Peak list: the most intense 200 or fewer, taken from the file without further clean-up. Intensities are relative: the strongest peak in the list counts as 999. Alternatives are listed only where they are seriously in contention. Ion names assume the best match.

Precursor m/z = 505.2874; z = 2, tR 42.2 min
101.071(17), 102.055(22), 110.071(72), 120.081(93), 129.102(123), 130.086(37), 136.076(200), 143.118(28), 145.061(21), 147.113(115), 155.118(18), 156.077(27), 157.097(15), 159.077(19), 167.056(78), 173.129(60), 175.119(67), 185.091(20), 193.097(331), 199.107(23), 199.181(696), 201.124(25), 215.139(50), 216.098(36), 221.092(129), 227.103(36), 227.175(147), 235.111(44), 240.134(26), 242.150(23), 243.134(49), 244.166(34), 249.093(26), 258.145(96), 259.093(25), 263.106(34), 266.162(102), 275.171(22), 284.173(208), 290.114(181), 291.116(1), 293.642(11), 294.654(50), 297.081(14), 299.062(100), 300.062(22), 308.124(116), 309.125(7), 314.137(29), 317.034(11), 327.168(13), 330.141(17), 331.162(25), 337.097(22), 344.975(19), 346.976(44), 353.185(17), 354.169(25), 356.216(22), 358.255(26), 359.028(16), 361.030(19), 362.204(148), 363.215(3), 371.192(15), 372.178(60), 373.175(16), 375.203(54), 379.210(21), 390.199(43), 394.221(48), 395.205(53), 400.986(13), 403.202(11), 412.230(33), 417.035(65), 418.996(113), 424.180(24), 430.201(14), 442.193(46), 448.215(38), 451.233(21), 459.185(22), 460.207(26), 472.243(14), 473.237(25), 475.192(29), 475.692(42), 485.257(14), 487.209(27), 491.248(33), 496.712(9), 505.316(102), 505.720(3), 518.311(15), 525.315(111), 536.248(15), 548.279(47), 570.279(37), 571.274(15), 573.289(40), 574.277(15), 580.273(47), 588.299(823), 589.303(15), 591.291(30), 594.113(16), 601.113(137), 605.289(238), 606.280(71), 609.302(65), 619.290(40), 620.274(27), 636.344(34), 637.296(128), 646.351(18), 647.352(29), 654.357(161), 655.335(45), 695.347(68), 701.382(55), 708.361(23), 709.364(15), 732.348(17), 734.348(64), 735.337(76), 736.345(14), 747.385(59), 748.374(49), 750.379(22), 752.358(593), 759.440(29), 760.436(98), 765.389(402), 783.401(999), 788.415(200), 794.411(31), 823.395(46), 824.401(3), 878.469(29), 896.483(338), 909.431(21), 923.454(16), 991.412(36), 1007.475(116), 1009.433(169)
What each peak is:
y6 783.401
a2 199.181
y6-H2O 765.389
y7 896.483
y2 284.173
y5 654.357
b2 227.175
y1-H2O 129.102
y1 147.113
y4 525.315
y2-H2O 266.162
imm H 110.071
internal-IEE 372.178
y3-NH3 395.205
y3-H2O 394.221
y1-NH3 130.086
y5-H2O 636.344
y3 412.230
y7-H2O 878.469
internal-IEE-H2O 354.169
imm E 102.055
b3 356.216
internal-LQH 379.210
imm Q 101.071
internal-ELQ-H2O 353.185
internal-ELQ 371.192
b4 485.257
Peptide: LIEELQHK [0.99]
Chemical formula: C45H76N12O14 | Monoisotopic mass: 1008.5604 Da | Precursor error: -0.1 ppm | Explained intensity: 36% | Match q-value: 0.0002

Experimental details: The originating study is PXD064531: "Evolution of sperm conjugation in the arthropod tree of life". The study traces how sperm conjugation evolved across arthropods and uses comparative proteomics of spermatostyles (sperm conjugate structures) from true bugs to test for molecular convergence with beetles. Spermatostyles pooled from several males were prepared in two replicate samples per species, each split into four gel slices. Spermatostyles microdissected from seminal vesicles, sperm removed, solubilised in Laemmli buffer, separated by SDS-PAGE into 4 slices, in-gel trypsin digestion; nanoLC C18 90 min gradient on Orbitrap Fusion Lumos, data-dependent top-20 CID MS/MS. Experimental condition: organism: Cuerna striata; material: spermatostyles (pooled from several males); extract: SDS-PAGE gel slice, in-gel tryptic digest; fraction: gel slice 3. Peptides were produced with trypsin as the protease. Run on Orbitrap Fusion Lumos.